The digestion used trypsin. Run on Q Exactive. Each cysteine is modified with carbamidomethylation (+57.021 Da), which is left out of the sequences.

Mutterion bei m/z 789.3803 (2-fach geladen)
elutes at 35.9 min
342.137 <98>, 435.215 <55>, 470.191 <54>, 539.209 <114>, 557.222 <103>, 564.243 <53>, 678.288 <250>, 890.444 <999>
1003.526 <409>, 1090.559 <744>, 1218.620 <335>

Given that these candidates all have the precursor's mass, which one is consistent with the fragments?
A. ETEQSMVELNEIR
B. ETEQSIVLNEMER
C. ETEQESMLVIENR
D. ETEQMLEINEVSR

B.

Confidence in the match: high, 99%
Ion assignments:
b4-H2O+ 470.191
b5-H2O+ 557.222
y4+ 564.243
y5+ 678.288
y7+ 890.444
y8+ 1003.526
y9+ 1090.559
y10+ 1218.620